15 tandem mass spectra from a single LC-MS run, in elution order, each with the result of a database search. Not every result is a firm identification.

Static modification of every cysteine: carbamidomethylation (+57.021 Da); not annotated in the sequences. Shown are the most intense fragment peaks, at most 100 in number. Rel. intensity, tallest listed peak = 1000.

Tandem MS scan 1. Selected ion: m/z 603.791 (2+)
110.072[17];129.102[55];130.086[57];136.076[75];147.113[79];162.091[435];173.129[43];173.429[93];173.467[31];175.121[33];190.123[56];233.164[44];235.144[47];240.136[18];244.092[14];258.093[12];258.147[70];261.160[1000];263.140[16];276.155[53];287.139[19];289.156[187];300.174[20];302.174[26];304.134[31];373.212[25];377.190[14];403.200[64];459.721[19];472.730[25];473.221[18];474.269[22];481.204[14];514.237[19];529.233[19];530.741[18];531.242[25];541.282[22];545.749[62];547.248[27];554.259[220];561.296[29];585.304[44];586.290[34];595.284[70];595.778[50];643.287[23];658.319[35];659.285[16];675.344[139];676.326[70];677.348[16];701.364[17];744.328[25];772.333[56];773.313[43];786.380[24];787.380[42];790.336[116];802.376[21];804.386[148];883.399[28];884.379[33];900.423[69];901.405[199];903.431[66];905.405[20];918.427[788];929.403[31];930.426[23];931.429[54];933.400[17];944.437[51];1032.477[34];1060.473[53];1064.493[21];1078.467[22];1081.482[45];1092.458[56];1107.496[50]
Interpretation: no confident match

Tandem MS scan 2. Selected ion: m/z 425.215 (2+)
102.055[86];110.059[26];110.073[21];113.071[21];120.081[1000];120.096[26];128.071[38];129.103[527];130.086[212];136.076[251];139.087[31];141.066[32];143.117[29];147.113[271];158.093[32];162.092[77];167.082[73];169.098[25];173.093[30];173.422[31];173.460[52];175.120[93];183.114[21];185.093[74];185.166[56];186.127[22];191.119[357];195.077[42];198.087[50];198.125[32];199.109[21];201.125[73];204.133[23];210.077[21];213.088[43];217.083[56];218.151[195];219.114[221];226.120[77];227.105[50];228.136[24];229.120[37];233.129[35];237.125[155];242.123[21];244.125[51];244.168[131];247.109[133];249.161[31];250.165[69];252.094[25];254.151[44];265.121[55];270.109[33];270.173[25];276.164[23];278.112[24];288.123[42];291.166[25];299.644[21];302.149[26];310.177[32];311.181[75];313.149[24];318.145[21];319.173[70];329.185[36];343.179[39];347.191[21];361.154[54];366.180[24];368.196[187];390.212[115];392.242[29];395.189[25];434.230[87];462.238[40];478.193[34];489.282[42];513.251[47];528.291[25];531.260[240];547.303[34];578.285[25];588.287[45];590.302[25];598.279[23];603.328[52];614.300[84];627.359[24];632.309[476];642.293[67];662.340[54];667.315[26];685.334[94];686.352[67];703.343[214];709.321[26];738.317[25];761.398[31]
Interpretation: (+26)-YGNVAGSR
Probability: 0.65
Ions assigned:
imm(Y)	136.076
b5	531.260
a2	219.114
b2	247.109
y4	390.212
y1	175.120
a1	162.092
y3	319.173
b3	361.154
y6	603.328
b5-H2O	513.251
b6	588.287
y5	489.282
y1-NH3	158.093
y3-NH3	302.149

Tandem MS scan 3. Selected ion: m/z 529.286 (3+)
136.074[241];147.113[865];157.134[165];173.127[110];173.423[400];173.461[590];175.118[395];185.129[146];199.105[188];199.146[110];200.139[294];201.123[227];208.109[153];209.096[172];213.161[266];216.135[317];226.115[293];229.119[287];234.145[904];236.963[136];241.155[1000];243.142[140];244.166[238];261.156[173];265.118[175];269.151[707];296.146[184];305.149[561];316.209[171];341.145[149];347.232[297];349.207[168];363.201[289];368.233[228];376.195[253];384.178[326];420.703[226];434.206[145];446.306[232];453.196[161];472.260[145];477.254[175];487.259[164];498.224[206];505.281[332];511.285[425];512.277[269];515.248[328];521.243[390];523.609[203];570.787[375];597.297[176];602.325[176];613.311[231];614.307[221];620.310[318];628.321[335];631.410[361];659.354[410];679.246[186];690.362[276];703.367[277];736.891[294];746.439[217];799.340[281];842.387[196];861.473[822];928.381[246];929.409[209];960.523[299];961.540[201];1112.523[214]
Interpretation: (+26)-IEDNKVDDGKVISK
Probability: 0.80
Ions assigned:
a2	241.155
y2	234.145
y1	147.113
y8	861.473
b2	269.151
b5-NH3^2+	305.149
y12^2+	659.354
b10^2+	570.787
y6	631.410
b3	384.178
b11^2+	620.310
y2-H2O	216.135
y9	960.523
y3	347.232
b6^2+	363.201
int. VI	213.161
y4	446.306
int. IS	201.123
b7^2+	420.703
y7	746.439
b4	498.224
precursor-NH3^3+	523.609
y6^2+	316.209
y9-NH3^2+	472.260
int. IS-CO	173.127

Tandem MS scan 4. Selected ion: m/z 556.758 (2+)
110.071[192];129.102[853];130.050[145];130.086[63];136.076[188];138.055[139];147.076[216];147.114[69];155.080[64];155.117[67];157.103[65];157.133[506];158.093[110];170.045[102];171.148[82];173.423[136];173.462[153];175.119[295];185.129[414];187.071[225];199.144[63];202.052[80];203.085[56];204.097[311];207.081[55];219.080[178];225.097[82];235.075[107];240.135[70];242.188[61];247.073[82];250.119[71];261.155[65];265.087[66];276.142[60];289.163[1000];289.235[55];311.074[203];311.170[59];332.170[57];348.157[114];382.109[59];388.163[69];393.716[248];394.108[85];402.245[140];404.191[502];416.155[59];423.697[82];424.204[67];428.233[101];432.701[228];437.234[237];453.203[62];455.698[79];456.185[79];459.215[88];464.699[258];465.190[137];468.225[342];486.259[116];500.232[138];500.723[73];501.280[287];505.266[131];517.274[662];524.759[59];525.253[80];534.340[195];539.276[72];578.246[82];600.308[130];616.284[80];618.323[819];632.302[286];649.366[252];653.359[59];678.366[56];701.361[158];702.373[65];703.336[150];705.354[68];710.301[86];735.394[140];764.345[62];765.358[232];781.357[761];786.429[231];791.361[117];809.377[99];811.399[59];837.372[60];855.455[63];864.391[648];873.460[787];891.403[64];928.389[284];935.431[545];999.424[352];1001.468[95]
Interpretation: IAM(ox)M(diox)TLDGGR
Probability: 0.90
Backbone bonds with an ion: 8 of 9 | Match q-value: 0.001 | Taxon: Fusobacterium nucleatum
Ions assigned:
y3	289.163
y6	618.323
y7	781.357
y5	517.274
y8-CH4SO	864.391
y9-CH4SO	935.431
a2	157.133
y4	404.191
b2	185.129
y9	999.424
y1	175.119
y8	928.389
y8^2+	464.699
y8-CH4SO^2+	432.701
y6-H2O	600.308
y1-NH3	158.093
y8-H2O^2+	455.698
y8-NH3^2+	456.185
int. AM(ox)M(diox)	382.109
precursor-CH4SO^2+	524.759

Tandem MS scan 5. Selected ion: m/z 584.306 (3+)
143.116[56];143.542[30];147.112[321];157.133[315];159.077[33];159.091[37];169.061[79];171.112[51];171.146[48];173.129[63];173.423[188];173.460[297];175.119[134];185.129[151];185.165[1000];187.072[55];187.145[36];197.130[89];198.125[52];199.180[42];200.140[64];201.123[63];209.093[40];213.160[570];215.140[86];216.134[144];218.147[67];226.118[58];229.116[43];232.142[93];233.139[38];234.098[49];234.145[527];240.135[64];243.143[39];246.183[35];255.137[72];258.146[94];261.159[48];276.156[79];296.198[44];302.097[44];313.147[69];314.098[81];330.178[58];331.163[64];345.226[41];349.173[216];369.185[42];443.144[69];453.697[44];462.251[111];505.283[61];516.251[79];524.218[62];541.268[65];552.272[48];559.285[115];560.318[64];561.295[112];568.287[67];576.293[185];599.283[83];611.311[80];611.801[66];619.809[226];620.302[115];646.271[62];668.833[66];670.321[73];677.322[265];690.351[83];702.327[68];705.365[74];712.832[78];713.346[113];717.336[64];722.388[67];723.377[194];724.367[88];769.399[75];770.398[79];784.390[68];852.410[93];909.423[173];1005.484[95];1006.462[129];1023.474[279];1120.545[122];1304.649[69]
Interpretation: IVLADSKNGEFNIDSK at M+1
Probability: 0.99
Backbone bonds with an ion: 13 of 15 | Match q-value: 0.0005 | Taxon: Fusobacterium nucleatum
Ions assigned:
a2	185.165
b2	213.160
y2	234.145
y1	147.112
int. LA-CO	157.133
y9	1023.474
y12^2+	677.322
y11^2+	619.809
y3	349.173
y6	723.377
y5	576.293
y8	909.423
int. LA	185.129
y2-H2O	216.134
y9-NH3	1006.462
y4	462.251
y9-H2O	1005.484
y7	852.410
y13^2+	712.832
y6-H2O	705.365
y3-H2O	331.163
int. ID-CO	201.123
int. SKN	330.178
int. AD	187.072
int. ID	229.116
int. KN	243.143
int. AD-CO	159.077

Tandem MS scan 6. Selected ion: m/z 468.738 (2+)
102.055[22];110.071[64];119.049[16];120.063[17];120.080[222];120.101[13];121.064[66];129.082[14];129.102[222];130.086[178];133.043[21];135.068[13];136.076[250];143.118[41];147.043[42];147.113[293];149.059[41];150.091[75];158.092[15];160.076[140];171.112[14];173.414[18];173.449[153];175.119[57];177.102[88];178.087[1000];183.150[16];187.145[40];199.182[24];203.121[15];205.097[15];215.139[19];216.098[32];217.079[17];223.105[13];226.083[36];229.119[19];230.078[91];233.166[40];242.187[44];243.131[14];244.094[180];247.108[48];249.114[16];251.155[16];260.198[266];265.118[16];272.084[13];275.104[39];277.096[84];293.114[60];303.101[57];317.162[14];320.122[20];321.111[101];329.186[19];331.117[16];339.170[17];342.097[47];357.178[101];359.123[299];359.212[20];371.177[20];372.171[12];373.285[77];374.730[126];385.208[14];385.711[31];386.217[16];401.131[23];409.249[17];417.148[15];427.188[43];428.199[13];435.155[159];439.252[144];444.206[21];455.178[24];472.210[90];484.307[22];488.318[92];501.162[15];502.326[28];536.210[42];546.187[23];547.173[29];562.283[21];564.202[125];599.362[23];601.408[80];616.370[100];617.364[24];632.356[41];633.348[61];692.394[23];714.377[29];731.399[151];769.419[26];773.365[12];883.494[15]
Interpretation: (ac)-YDNEILK
Probability: 0.90
Backbone bonds with an ion: 6 of 6 | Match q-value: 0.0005 | Taxon: Fusobacterium nucleatum
Ions assigned:
a1	178.087
int. DNE	359.123
y1	147.113
y2	260.198
imm(Y)	136.076
y1-H2O	129.102
int. NE	244.094
y1-NH3	130.086
b3	435.155
y6	731.399
b4	564.202
int. NEI	357.178
b2	321.111
y5	616.370
int. DN	230.078
int. DNEI	472.210
y3	373.285
a2	293.114
b2-H2O	303.101
y2-H2O	242.187
int. NE-H2O	226.083
int. NE-CO	216.098
b4-NH3	547.173
y6-NH3	714.377
y4	502.326
b4-H2O	546.187
imm(E)	102.055
int. NEI-H2O	339.170
b3-H2O	417.148

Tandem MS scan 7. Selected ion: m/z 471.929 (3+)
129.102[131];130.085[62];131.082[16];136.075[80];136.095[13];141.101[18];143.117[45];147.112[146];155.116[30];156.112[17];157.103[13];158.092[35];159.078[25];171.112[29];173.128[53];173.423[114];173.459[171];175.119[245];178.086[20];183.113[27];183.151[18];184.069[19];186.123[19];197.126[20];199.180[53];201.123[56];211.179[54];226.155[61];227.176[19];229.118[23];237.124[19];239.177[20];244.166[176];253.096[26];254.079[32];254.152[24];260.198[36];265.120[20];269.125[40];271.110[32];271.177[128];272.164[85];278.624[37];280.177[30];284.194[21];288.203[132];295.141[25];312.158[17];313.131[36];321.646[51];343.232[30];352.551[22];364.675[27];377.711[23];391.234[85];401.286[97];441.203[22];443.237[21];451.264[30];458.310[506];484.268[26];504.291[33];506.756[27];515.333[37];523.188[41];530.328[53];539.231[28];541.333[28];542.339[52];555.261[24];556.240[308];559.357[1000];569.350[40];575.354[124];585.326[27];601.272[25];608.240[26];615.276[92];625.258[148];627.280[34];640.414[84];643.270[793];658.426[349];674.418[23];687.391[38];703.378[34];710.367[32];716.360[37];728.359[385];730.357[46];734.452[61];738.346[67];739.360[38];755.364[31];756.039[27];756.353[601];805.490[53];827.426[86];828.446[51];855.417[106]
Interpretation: (+26)-EREDSIVTGIIR
Probability: 0.80
Ions assigned:
y5	559.357
b5	643.270
b6	756.353
y4	458.310
a6	728.359
y6	658.426
b4	556.240
y1	175.119
b5-H2O	625.258
y2	288.203
y2-NH3	271.177
b7	855.417
y3	401.286
a5	615.276
a7	827.426
y6-H2O	640.414
b6-H2O	738.346
int. SI	201.123
int. SI-CO	173.128
int. II-CO	199.180
y5-NH3	542.339
int. GI-CO	143.117
b4^2+	278.624
b5-H2O^2+	313.131
y1-NH3	158.092
y5^2+	280.177
int. GI	171.112
int. SI-H2O	183.113
int. TG	159.078
b2-NH3	295.141
b3	441.203
int. II	227.176
int. TG-CO	131.082

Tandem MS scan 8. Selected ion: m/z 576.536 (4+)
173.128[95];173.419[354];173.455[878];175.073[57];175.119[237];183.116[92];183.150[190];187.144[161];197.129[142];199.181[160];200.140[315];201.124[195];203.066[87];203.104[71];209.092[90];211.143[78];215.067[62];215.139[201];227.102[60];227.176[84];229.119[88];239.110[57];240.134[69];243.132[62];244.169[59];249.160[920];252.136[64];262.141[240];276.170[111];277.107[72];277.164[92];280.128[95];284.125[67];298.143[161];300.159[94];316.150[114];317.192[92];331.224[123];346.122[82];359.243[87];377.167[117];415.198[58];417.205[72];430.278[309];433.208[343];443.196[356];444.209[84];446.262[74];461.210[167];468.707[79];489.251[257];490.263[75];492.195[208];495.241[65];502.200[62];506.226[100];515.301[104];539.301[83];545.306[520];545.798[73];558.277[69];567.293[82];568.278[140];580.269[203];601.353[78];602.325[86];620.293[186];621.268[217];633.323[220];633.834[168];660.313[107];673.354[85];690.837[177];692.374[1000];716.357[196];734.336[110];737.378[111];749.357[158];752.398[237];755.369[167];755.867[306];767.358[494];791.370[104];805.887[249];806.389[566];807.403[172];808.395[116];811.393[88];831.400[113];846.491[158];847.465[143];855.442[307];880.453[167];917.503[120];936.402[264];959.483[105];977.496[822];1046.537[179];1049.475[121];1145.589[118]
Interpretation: YLSDLTDKM(ox)ELPIFKDDDK at M+1
Probability: 0.90
Backbone bonds with an ion: 8 of 18 | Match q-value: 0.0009 | Taxon: Fusobacterium nucleatum
Ions assigned:
a2	249.160
y8	977.496
y6	767.358
y8^2+	489.251
y2	262.141
y4	492.195
y5	620.293
b4-H2O	461.210
y7	880.453
int. LSD-H2O	298.143
y6-H2O	749.357
y3	377.167
int. LSD	316.150
y8-H2O	959.483
int. FKDD	506.226
y9^2+	545.798

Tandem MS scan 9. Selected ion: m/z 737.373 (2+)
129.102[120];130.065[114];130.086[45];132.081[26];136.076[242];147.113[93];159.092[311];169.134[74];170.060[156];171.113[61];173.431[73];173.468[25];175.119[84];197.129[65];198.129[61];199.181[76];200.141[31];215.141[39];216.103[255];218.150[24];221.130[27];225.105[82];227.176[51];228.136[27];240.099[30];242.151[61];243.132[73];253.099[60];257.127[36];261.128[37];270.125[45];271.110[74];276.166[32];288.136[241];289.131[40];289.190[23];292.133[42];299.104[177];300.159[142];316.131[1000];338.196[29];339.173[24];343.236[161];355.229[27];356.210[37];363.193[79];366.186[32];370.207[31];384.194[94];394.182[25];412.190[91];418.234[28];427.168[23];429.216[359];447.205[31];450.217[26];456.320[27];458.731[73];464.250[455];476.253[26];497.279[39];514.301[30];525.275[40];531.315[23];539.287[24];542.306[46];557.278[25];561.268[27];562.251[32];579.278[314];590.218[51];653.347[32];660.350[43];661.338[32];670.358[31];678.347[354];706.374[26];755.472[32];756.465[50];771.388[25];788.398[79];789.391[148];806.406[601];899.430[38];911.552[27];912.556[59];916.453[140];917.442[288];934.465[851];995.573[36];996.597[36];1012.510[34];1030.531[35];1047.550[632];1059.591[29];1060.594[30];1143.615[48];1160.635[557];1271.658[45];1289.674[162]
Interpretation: no peptide assigned

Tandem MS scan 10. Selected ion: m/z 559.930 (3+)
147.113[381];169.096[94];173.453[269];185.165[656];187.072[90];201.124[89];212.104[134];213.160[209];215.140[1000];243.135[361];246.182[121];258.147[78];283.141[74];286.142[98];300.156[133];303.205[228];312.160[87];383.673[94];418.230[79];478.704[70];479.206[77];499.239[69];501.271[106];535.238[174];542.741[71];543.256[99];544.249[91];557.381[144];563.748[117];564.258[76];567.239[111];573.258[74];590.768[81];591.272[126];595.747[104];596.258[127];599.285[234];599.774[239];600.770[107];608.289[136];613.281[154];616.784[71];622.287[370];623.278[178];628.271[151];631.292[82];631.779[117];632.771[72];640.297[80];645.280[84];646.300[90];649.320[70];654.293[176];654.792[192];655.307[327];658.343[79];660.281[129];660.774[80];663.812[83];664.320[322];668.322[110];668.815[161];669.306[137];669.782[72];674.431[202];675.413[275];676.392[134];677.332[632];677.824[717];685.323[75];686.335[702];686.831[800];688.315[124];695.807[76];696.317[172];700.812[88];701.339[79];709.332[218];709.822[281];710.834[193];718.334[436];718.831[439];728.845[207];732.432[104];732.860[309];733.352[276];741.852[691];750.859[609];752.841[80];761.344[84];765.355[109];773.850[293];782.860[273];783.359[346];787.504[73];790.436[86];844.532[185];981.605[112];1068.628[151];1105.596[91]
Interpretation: IEGVLSEFTVM(ox)DGVK with a calcium ion in place of two protons (+37.947 Da) (unlocalised)
Probability: 0.90
Taxon: Fusobacterium nucleatum
Ions assigned:
a2	215.140
y13-CH4SO^2+ iso1	686.831
y13-CH4SO^2+	686.335
y13^2+ iso1	718.831
y13^2+	718.334
y1	147.113
b2	243.135
y14^2+ iso1	783.359
y6	664.320
y14-H2O^2+	773.850
y13-NH3^2+	709.822
y14^2+	782.860
y3	303.205
y13-H2O^2+	709.332
b3	300.156
y2	246.182
y11-NH3^2+	631.779
y5-CH4SO	501.271
int. EGV	286.142
y4	418.230
y5^2+	283.141

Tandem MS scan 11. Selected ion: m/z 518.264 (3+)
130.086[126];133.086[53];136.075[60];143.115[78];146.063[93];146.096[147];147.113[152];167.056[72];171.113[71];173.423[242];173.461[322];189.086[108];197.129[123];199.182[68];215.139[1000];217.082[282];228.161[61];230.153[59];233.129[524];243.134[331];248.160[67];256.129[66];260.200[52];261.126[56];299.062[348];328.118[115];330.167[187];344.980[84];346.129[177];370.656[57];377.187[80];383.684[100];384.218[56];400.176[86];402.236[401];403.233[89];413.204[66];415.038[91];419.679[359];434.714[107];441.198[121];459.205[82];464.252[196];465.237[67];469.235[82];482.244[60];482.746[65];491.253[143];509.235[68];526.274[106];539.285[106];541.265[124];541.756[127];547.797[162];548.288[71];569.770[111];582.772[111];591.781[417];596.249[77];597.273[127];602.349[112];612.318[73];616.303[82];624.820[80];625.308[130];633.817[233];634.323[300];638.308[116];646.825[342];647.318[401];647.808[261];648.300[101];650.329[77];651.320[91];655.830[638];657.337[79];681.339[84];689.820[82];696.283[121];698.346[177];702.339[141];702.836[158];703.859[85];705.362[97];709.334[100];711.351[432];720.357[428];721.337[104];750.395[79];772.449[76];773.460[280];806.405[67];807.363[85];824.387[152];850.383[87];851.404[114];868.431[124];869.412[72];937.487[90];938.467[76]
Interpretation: LESEIIDISLPGTK plus a calcium ion in place of two protons (+37.947 Da), site not determined
Probability: 0.90
Taxon: Fusobacterium nucleatum
Ions assigned:
a2	215.139
y12^2+	655.830
y13-H2O^2+	711.351
y13^2+	720.357
y12-NH3^2+	647.318
y4	402.236
y12-H2O^2+	646.825
b2	243.134
b3	330.167
y10^2+	547.797
y1	147.113
y9^2+	491.253
y1-NH3	130.086
b4-H2O	441.198
y6	602.349
y8^2+	434.714
y10-NH3^2+	539.285
y8-H2O	850.383
b4	459.205
y11^2+	612.318
y2	248.160
int. PGT	256.129
y9-NH3^2+	482.746
y9-H2O^2+	482.244
y2-H2O	230.153
y4-H2O	384.218

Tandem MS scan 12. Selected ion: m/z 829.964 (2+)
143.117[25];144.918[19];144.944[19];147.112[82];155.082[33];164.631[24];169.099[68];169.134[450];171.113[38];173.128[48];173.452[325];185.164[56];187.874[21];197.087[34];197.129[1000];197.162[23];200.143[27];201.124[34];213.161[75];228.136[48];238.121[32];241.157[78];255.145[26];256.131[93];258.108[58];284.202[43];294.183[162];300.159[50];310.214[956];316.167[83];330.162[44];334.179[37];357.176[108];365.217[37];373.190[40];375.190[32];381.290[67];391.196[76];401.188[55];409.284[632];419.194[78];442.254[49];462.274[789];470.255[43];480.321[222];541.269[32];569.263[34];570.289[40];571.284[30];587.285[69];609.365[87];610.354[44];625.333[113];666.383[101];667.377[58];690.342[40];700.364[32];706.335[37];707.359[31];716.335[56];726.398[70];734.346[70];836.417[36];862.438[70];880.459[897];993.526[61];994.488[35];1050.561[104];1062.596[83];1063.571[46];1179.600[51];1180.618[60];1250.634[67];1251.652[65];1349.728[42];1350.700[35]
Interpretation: (+26)-AVIVAEGIPGTYPAFK
Probability: 0.90
Backbone bonds with an ion: 12 of 15 | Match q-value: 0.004 | Taxon: Fusobacterium nucleatum
Ions assigned:
b2	197.129
b3	310.214
y8	880.459
y4	462.274
b4	409.284
a2	169.134
b5	480.321
y2	294.183
y5	625.333
int. VAEG	357.176
y10	1050.561
b7	666.383
int. PGT	256.131
b6	609.365
int. PAF	316.167
y1	147.112
int. PGTY	419.194
int. VI	213.161
y8-H2O	862.438
int. PGTYPA	587.285
int. PA	169.099
y12	1250.634
y9	993.526
int. AEG	258.108
int. VI-CO	185.164
y11	1179.600
y13	1349.728
int. VA	171.113
y3	365.217
int. PG	155.082
int. PGT-H2O	238.121
int. VA-CO	143.117

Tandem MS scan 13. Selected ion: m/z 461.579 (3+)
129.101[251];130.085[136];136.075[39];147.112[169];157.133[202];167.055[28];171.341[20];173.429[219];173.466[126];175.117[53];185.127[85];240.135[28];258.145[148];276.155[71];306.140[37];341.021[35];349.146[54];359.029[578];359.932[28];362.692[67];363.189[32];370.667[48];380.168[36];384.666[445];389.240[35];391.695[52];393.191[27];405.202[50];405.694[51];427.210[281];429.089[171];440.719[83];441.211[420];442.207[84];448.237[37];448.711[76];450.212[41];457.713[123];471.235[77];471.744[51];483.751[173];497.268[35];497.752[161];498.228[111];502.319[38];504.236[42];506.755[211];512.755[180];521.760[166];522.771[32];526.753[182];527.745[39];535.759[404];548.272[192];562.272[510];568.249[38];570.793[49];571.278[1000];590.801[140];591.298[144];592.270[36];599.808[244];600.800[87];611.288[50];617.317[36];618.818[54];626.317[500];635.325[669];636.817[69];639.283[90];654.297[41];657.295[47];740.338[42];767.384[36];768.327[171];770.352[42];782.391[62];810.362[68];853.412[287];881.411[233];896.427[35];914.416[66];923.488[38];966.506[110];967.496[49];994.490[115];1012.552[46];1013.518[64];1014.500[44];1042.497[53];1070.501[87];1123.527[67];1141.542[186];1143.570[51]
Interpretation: IAGVPYLEILEK and a calcium ion in place of two protons (+37.947 Da), position not fixed by the fragments
Probability: 0.90
Taxon: Fusobacterium nucleatum
Ions assigned:
y11^2+	635.325
y11-H2O^2+	626.317
a8	853.412
y1-H2O	129.101
y10^2+	599.808
b8	881.411
a2	157.133
y8-H2O^2+	512.755
y1	147.112
y8^2+	521.760
y2-H2O	258.145
y10-NH3^2+	591.298
y10-H2O^2+	590.801
y1-NH3	130.085
b9	994.490
b2	185.127
y2	276.155
y6	782.391
y8	1042.497
y6^2+	391.695
imm(Y)	136.075
y4	502.319
y3	389.240

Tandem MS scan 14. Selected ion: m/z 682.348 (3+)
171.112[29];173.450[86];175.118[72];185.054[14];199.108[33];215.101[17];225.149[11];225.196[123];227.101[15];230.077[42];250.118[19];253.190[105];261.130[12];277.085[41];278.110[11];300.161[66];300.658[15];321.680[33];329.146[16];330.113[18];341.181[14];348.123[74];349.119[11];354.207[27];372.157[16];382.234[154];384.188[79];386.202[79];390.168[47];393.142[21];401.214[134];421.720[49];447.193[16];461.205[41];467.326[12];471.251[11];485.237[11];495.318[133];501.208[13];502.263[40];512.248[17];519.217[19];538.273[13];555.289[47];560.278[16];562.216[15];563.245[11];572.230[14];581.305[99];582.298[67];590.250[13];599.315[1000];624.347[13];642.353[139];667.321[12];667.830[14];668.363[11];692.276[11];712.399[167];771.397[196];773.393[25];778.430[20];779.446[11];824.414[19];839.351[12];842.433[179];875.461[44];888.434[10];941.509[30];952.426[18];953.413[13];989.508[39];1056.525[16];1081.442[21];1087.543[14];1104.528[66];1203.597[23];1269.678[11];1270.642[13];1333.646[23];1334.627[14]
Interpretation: (+26)-ILELM(ox)EAVDNYIPTPER
Probability: 0.85
Backbone bonds with an ion: 14 of 16 | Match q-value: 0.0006 | Taxon: Fusobacterium nucleatum
Ions assigned:
y5	599.315
b6	771.397
b7	842.433
y6	712.399
b3	382.234
b5	642.353
y3	401.214
b4	495.318
a2	225.196
b2	253.190
y5-H2O	581.305
y3-NH3	384.188
int. M(ox)EA	348.123
y1	175.118
y9	1104.528
y5^2+	300.161
int. ELM(ox)	390.168
y7	875.461
int. DN	230.077
int. LM(ox)EA	461.205
int. M(ox)E	277.085
y4	502.263
y8	989.508
int. PT	199.108
b8	941.509
int. AV	171.112
b11	1333.646
y10	1203.597
int. DNY	393.142
b7-CH4SO	778.430
int. M(ox)EA-H2O	330.113
int. VD	215.101
b9	1056.525
int. VDN	329.146
int. ELM(ox)-H2O	372.157
int. M(ox)EAV	447.193
int. PE	227.101
b5-H2O	624.347
a4	467.326
y4-NH3	485.237

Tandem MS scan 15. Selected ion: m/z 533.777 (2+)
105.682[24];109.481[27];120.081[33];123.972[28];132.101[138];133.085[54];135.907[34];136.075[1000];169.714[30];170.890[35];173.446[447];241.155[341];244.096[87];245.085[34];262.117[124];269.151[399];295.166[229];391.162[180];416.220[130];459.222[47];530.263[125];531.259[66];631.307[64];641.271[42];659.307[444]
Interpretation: (+26)-EIFNEIYL
Probability: 0.45
Next best: (+26)-EIFNELYL (0.45)
Leucine and isoleucine cannot be told apart here.
Ions assigned, taking the likeliest candidate:
imm(Y)	136.075
b5	659.307
b2	269.151
a2	241.155
y2	295.166
int. FNE	391.162
y1	132.101
b3	416.220
b4	530.263
int. FN	262.117
a5	631.307
imm(F)	120.081

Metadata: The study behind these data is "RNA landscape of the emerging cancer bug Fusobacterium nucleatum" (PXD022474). Material from Fusobacterium nucleatum subsp. nucleatum ATCC 23726 was analysed. The study maps the RNA landscape of Fusobacterium nucleatum and tests the regulatory sRNA FoxI by proteomics. Total protein or outer membrane fractions were analysed from bacteria carrying an empty vector, a FoxI overexpression plasmid, or a plasmid expressing the mutant FoxI-3C, with a gel region of interest analysed. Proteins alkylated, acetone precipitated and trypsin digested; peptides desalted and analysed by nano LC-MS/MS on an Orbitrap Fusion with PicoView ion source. Sample details: strain: ATCC 23726. Proteolysis: trypsin. Fragmentation by HCD; spectra measured on Orbitrap Fusion.